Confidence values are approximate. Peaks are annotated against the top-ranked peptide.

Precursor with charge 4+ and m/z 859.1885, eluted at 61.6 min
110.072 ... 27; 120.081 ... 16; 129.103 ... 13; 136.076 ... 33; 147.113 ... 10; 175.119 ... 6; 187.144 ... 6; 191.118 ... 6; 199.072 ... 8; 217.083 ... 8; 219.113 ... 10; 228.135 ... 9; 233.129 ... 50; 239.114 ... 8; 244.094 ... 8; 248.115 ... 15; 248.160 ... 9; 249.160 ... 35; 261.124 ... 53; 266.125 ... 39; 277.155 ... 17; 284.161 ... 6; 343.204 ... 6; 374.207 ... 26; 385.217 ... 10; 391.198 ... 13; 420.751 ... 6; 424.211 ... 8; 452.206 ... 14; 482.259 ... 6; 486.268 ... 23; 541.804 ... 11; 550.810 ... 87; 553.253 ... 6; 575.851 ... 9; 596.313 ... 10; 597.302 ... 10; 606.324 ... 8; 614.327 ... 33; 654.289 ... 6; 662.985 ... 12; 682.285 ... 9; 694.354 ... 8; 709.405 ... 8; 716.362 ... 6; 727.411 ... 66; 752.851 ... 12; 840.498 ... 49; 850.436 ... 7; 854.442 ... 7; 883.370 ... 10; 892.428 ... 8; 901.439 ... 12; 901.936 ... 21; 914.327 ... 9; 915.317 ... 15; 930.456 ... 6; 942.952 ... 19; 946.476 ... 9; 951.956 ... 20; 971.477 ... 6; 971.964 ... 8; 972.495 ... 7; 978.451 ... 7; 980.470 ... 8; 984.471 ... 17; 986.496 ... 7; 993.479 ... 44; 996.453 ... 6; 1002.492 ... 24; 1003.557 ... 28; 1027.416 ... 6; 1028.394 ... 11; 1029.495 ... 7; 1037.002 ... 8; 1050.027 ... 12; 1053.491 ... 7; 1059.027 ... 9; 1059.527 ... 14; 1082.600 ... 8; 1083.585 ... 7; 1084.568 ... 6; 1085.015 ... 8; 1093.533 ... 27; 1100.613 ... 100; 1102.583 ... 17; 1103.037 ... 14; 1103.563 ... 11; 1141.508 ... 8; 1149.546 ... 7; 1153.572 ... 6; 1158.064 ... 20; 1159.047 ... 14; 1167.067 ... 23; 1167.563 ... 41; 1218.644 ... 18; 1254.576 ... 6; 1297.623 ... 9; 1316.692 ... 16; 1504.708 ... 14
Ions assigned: 110.072 Imm-H, 129.103 y1-H2O, 136.076 Imm-Y, 147.113 y1, 199.072 int. SE-H2O, 217.083 int. SE, 233.129 int. PY-CO, 239.114 int. TH, 244.094 int. EN, 248.115 b3-H2O, 248.160 y2, 249.160 int. YI-CO, 261.124 int. PY, 266.125 b3, 277.155 int. YI, 374.207 int. PYI, 385.217 y3, 420.751 y7^2+, 424.211 a4, 452.206 b4, 486.268 y4, 541.804 y9-H2O^2+, 550.810 y9^2+, 553.253 b5, 596.313 y5-H2O, 597.302 y5-NH3, 606.324 y10-H2O^2+, 614.327 y5, 709.405 y6-H2O, 727.411 y6, 752.851 b14^2+, 840.498 y7, 854.442 p-H2O^4+, 883.370 b8, 892.428 b17-H2O^2+, 901.439 b17^2+, 901.936 b17^2+ 13C, 942.952 b18-H2O^2+, 951.956 b18^2+, 978.451 b9-H2O, 993.479 b19-H2O^2+, 996.453 b9, 1002.492 b19^2+, 1003.557 y8, 1050.027 b20-H2O^2+, 1059.027 b20^2+, 1059.527 b20^2+ 13C, 1082.600 y9-H2O, 1083.585 y9-NH3, 1093.533 b21-H2O^2+, 1100.613 y9, 1158.064 b22-H2O^2+, 1167.067 b22^2+, 1167.563 b22^2+ 13C, 1316.692 y11, 1504.708 b14
Candidate: GAHWTENSLGNSLHPTVTTISEPYIIQTHTK isolated at M+1
Assignment confidence: 90%
Modified residues: none | Theoretical neutral mass: 3431.7110 Da | Explained intensity: 75% | Protein match: Leucine-rich repeat-containing protein 4 (LRRC4, Q9HBW1) | Species: Homo sapiens | Order taken from the database: G1-H3, E6-S8, G10-H14, P15-V17, S21-E22

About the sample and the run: The sample was prepared from Homo sapiens. MS2 fragmentation method: HCD.